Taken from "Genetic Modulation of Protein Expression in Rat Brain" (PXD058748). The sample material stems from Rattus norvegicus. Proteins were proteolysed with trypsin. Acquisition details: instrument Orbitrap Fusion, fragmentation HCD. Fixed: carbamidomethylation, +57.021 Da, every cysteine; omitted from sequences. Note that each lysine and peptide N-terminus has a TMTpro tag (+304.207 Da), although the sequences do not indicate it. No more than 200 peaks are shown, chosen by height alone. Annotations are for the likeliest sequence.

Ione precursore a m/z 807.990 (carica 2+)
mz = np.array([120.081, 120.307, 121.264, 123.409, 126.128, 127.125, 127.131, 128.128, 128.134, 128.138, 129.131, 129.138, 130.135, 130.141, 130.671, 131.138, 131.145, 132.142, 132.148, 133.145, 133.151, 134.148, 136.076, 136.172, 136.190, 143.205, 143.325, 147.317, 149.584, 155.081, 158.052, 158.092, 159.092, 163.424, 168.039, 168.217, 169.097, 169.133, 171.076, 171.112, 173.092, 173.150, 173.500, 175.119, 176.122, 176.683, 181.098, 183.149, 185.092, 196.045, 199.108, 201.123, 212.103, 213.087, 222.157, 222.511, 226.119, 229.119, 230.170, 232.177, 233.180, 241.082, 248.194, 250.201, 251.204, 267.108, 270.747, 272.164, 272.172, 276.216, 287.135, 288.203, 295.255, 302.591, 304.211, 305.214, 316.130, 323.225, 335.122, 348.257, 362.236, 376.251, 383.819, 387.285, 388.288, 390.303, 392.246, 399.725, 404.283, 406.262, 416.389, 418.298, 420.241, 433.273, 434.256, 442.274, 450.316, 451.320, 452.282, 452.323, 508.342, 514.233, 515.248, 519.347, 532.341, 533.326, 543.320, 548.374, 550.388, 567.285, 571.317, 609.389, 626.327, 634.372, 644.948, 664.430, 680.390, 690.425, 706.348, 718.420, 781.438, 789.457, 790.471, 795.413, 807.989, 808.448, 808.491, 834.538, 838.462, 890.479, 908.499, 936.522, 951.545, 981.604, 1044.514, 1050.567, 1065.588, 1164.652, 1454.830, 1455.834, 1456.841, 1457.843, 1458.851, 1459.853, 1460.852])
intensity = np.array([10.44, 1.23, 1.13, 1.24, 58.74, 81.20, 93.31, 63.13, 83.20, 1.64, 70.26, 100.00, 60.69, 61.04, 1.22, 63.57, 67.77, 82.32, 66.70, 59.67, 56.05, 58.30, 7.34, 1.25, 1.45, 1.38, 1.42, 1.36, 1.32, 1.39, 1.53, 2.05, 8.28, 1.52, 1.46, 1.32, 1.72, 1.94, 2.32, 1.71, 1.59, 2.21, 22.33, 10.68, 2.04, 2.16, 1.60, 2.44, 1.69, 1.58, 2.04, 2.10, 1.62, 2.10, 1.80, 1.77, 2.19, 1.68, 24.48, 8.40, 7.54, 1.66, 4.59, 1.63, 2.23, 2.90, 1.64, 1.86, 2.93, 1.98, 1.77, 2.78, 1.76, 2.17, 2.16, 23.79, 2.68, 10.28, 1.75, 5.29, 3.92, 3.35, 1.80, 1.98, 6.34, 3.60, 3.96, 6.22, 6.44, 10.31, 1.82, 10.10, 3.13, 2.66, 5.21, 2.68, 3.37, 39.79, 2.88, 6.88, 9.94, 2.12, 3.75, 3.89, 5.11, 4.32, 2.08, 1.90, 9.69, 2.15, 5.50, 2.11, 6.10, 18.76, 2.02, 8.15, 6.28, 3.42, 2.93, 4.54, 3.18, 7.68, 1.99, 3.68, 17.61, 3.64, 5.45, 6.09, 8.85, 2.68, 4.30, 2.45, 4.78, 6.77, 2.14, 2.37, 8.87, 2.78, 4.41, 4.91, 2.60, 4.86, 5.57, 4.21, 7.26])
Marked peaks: 120.081 [imm(F)] | 126.128 [reporter ion] | 127.125 [reporter ion] | 127.131 [reporter ion] | 128.128 [reporter ion] | 128.134 [reporter ion] | 128.138 [reporter ion] | 129.131 [reporter ion] | 129.138 [reporter ion] | 130.135 [reporter ion] | 130.141 [reporter ion] | 131.138 [reporter ion] | 131.145 [reporter ion] | 132.142 [reporter ion] | 132.148 [reporter ion] | 133.145 [reporter ion] | 133.151 [reporter ion] | 134.148 [reporter ion] | 305.214 [cleaved tag] | 406.262 [b1] | 451.320 [y1] | 452.323 [y1 isotope] | 519.347 [b2] | 550.388 [y2] | 634.372 [b3] | 664.430 [y3] | 781.438 [b4] | 807.989 [precursor^2+] | 808.491 [precursor^2+ isotope] | 834.538 [y5] | 838.462 [b5] | 951.545 [b6] | 981.604 [y6] | 1065.588 [b7] | 1164.652 [b8]
Peptide matches:
- TLDFGLNVK - confident
Modifications: only the fixed ones
Monoisotopic mass: 1613.9638 Da
Bonds covered: 8 of 8
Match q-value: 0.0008
From protein: LIM domain kinase 2 (Limk2, P53670)
Position in protein: 553-561
Order taken from the database: none